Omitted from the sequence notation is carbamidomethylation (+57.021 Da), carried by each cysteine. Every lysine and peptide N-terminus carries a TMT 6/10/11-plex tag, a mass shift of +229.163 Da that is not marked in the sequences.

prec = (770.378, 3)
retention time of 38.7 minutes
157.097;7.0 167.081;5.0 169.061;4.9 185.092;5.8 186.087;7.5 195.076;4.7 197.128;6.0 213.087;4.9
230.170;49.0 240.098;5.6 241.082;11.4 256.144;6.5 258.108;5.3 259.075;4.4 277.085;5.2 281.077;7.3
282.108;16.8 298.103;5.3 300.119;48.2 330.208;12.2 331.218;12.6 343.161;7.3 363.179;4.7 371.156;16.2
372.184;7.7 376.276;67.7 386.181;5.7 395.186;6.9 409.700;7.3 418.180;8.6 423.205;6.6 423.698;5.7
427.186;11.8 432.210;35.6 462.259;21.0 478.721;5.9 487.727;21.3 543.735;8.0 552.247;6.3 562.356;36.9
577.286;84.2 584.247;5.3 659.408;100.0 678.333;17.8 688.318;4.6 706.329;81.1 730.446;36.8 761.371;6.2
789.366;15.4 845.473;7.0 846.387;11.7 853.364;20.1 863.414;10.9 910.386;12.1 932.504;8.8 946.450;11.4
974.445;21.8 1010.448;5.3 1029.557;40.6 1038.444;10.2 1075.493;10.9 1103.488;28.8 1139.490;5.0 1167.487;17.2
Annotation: 376.276 -> y1, 562.356 -> y2, 659.408 -> y3, 330.208 -> y3^2, 730.446 -> y4, 845.473 -> y5, 932.504 -> y6, 1029.557 -> y7, 331.218 -> b1, 462.259 -> b2, 577.286 -> b3, 706.329 -> b4, 853.364 -> b5, 910.386 -> b6, 1038.444 -> b7, 1167.487 -> b8, 688.318 -> b4-H2O, 789.366 -> b5-CH4SO, 846.387 -> b6-CH4SO, 974.445 -> b7-CH4SO, 1103.488 -> b8-CH4SO, 678.333 -> a4, 1010.448 -> a7, 1139.490 -> a8, 157.097 -> PS-CO internal, 167.081 -> PS-H2O internal, 185.092 -> PS internal, 186.087 -> GQ internal, 240.098 -> QE-H2O internal, 258.108 -> QE internal, 259.075 -> EM[+15.9949]-H2O internal, 277.085 -> EM[+15.9949] internal, 282.108 -> PSD-H2O internal, 300.119 -> PSD internal, 371.156 -> PSDA internal, 230.170 -> tag ion
Candidates:
#1 TMDEM[+15.9949]GQEIPSDAPWK: secure, 99%
Elemental formula: C94[13C]8H159N21[15N]2O33S2
Monoisotopic mass: 2308.1121 Da
Explained intensity: 78%
Protein match: Amine oxidase [flavin-containing] B (Maob, P19643)
Position in protein: 121-136

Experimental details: Organism of origin: Rattus norvegicus. The sample: material: whole brain. The proteins underwent trypsin digestion. Data were collected with HCD fragmentation on Orbitrap Fusion.